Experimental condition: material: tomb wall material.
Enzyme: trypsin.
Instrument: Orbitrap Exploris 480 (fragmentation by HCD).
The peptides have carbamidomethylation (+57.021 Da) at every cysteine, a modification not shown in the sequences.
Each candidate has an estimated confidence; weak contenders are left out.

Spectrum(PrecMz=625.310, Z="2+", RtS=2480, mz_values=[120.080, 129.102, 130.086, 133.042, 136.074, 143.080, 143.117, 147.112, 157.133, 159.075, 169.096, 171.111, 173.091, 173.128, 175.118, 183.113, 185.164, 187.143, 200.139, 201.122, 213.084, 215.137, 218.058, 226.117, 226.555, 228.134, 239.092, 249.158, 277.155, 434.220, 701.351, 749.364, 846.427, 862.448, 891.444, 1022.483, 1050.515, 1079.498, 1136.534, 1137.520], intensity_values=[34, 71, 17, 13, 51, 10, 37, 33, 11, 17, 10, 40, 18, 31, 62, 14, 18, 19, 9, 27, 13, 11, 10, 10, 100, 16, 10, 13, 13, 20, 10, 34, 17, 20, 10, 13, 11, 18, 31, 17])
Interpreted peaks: y1 +K at 147.112; y4 +SAE at 434.220; y7 +DSL at 749.364; y8 +L at 862.448; y9 +C at 1022.483; y10 +G at 1079.498; b2 +LG at 171.111; b3 +G at 228.134; y1-H2O at 129.102; y1-NH3 at 130.086; a2 at 143.117; a3 at 200.139; Imm-C(cam) at 133.042
Call: LGGCLDSLSAEK
P(correct): 99%
Also possible: none close
Modified residues: only the fixed ones | Theoretical neutral mass: 1248.6020 Da | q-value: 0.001 | Precursor neutral mass: 1248.605 Da | Residues the ladder does not order: L1-G2, D6-L8, S9-E11